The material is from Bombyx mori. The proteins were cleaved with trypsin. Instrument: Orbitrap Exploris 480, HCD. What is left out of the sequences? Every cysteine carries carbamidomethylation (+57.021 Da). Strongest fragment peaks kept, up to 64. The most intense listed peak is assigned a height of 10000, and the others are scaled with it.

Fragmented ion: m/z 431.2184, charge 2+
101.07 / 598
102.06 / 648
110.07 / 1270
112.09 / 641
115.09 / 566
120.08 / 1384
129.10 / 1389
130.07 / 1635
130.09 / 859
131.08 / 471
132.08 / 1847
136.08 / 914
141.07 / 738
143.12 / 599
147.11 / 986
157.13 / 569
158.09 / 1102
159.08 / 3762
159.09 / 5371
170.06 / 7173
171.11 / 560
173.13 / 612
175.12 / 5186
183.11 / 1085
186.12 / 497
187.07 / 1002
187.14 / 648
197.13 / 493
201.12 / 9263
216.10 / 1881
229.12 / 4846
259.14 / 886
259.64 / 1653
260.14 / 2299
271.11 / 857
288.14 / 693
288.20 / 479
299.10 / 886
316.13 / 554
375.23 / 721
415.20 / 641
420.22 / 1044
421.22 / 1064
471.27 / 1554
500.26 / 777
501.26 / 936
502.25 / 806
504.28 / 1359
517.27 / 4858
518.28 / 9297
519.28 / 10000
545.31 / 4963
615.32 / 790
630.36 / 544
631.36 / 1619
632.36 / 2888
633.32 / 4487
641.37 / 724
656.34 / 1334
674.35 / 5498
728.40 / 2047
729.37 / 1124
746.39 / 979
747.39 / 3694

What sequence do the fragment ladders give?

The precursor ion (m/z 431.2184, charge 2+) has a neutral mass of 860.422 Da.

y series, C-terminal end first, starting from the mass of water plus a proton (19.018):
y1 175.12: +156.10 = R
y2 288.20: +113.08 = L/I
y3 375.23: +87.03 = S
y4 504.28: +129.05 = E
y5 633.32: +129.04 = E
The last y ion falls 228.11 short of MH+, which corresponds to a mass that would fit D + L/I, or E + V, or M + P

Reading, N- to C-terminus: [228.11]EESLR (unresolved stretches are given as masses). L stands for leucine or isoleucine, which have the same mass.

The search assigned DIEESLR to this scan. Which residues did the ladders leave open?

- DI: calculated 228.111, observed 228.11
Peptide mass: 860.424 Da (calculated).

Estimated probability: 99%
Peak assignments:
102.06  E immonium
112.09  R-NH3 immonium
158.09  y1-NH3
175.12  y1
201.12  a2
229.12  b2
288.20  y2
375.23  y3
504.28  y4
633.32  y5
729.37  y6-NH3